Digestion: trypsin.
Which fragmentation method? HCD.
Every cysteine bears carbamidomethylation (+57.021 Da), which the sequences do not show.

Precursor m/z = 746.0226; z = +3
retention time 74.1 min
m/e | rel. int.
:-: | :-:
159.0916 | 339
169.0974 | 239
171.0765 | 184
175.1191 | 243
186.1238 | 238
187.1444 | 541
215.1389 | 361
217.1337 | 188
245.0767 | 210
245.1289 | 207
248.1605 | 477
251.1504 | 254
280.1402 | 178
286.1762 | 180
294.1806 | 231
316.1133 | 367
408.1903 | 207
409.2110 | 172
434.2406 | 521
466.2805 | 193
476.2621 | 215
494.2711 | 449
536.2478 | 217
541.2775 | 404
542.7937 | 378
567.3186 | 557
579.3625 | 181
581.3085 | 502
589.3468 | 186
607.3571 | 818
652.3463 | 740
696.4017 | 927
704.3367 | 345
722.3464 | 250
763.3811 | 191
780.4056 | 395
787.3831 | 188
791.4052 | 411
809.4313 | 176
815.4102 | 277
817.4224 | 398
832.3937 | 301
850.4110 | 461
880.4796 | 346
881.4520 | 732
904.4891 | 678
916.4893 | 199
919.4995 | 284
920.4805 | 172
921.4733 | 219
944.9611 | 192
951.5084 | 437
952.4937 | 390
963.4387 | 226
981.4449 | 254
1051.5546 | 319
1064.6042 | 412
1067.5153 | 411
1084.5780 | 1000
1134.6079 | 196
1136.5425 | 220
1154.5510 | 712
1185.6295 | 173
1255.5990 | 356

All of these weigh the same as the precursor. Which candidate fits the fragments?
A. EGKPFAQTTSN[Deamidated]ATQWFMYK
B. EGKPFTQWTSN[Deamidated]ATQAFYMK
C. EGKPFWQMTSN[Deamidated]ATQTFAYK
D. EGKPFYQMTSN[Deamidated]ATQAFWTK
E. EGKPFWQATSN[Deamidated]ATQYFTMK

D. Totals of matched b and y ions: 0 for A, 1 for B, 0 for C, 13 for D and 0 for E.

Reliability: 0.90
Peak labels: 248.1605 [y(2)] | 434.2406 [y(3)] | 581.3085 [y(4)] | 652.3463 [y(5)] | 780.4056 [y(6)] | 881.4520 [y(7)] | 952.4937 [y(8)] | 1067.5153 [y(9)] | 1154.5510 [y(10)] | 1255.5990 [y(11)] | 722.3464 [b(6)] | 850.4110 [b(7)] | 981.4449 [b(8)] | 763.3811 [y(6)-NH3] | 1136.5425 [y(10)-H2O] | 541.2775 [b(5)-H2O] | 704.3367 [b(6)-H2O] | 832.3937 [b(7)-H2O] | 963.4387 [b(8)-H2O] | 408.1903 [internal PFY] | 536.2478 [internal PFYQ] | 159.0916 [Imm-W]